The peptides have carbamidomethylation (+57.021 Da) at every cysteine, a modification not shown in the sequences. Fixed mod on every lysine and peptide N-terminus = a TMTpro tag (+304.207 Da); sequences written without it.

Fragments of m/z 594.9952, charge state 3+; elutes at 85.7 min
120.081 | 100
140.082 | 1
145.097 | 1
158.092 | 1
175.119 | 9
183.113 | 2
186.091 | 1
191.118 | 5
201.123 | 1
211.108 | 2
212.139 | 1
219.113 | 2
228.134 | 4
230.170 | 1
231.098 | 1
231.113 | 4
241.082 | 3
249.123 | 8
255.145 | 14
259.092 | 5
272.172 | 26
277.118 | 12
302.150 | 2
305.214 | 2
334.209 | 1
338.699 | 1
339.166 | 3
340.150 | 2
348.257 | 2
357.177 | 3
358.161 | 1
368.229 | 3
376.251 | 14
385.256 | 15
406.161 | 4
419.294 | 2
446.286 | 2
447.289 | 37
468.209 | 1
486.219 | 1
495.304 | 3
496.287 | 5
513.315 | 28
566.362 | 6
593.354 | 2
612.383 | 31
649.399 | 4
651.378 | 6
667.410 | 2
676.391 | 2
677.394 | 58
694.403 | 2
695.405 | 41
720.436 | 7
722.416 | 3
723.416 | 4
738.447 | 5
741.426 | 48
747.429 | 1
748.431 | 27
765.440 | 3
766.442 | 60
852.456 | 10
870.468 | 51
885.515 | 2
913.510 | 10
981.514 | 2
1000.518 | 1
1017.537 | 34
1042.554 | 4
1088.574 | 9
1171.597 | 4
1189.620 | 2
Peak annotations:
120.08 F immonium
158.09 y1-NH3
175.12 y1
191.12 int. AF-CO
219.11 int. AF
228.13 int. VQ
231.10 int. EE-CO
231.11 int. FT-H2O
241.08 int. EE-H2O
249.12 int. FT
255.15 y2-NH3
259.09 int. EE
272.17 y2
277.12 int. FE
305.21 whole tag
339.17 int. EVQ-H2O
340.15 int. EEV-H2O
348.26 a1
357.18 int. EVQ
358.16 int. EEV
368.23 y3-NH3
376.25 b1
385.26 y3
406.16 int. FEE
419.29 a2
447.29 b2
486.22 int. EEVQ
495.30 y4-H2O
496.29 y4-NH3
513.32 y4
566.36 a3
612.38 y5
667.41 a4
677.39 b4-H2O
695.41 b4
723.42 y6-H2O
738.45 a5
741.43 y6
748.43 b5-H2O
766.44 b5
852.46 y7-H2O
870.47 y7
885.52 a6
913.51 b6
1000.52 y8-NH3
1017.54 y8
1042.55 b7
1088.57 y9
1171.60 b8
1189.62 y10
Putative IDs:
- AAFTAFEEVQLPR | 0.99
Mods: only the fixed ones | Elemental formula: C76[13C]7H128N18[15N]2O23 | Monoisotopic mass: 1781.9637 Da | Mass error: +0.1 ppm | Backbone bonds with an ion: 12 of 12 | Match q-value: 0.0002 | Source protein: Uncharacterized protein RGD1310931_predicted (Ccdc124, A6K9Y9) | Location: 165-177 | Taxon: Rattus norvegicus | Precursor neutral mass: 1781.964 Da

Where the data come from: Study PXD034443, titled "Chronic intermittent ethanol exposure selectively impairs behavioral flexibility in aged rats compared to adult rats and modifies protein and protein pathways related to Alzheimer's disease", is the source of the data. The sample under study is from Rattus norvegicus. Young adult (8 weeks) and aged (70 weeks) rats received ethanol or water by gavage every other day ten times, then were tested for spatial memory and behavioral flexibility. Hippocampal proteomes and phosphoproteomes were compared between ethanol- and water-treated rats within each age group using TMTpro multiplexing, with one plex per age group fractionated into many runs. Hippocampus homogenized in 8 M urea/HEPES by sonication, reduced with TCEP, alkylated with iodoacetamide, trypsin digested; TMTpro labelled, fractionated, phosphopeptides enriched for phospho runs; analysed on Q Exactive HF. Sample conditions: material: hippocampus; time: aged (70 weeks old at start); tmt mix: ethanol gavage and water gavage rats; fraction: 4. Digestion: trypsin. Acquisition was done on Q Exactive HF.